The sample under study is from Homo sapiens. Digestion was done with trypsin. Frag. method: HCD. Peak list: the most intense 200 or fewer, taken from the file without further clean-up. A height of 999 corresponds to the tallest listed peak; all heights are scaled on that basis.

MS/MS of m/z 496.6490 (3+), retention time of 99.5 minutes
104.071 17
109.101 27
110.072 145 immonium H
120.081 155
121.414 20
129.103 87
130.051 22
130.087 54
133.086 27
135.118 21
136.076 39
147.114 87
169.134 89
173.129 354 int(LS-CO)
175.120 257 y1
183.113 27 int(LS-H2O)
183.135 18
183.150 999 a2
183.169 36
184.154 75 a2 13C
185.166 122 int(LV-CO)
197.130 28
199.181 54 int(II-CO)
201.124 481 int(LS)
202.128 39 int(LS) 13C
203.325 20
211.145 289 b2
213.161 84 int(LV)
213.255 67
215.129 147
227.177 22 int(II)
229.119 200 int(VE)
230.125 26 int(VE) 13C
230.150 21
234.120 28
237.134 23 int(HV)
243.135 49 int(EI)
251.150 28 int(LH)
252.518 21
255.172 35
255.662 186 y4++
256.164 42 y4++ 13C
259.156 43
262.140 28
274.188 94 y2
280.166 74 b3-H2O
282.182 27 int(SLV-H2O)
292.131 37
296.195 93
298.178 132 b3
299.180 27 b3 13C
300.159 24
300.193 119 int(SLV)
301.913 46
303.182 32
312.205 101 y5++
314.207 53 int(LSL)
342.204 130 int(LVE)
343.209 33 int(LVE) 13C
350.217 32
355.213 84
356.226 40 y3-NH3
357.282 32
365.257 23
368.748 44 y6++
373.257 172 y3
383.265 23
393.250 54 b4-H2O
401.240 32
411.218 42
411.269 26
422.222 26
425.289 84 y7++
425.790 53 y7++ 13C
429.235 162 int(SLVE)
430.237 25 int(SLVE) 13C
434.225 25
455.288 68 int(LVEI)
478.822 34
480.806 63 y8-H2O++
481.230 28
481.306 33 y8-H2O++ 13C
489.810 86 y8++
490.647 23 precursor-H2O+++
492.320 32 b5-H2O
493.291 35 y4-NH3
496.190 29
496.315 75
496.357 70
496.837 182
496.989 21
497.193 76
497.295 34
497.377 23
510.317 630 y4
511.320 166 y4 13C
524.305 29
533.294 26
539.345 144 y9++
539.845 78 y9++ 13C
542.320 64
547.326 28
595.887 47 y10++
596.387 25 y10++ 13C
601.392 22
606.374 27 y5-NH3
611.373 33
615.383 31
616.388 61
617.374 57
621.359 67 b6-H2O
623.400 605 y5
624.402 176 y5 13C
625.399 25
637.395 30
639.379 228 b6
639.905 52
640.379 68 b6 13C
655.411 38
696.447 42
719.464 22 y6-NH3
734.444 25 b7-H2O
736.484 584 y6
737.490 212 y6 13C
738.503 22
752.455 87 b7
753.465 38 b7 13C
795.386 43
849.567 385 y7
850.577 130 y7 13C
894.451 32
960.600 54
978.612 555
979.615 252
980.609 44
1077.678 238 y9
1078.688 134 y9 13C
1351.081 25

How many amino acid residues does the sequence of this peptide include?
13 residues.

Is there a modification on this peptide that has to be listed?
No, there is none to report.

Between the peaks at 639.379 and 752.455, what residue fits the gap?
Subtraction gives 113.076, which matches the residue mass of leucine or isoleucine (L/I) (113.084).

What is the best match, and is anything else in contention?
1. PLSLVEIILHVVR (confidence 99%)

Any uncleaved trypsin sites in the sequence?
None present.

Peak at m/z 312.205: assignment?
m/z 312.205, ion y5++, the last 5 residues (LHVVR), charge 2+.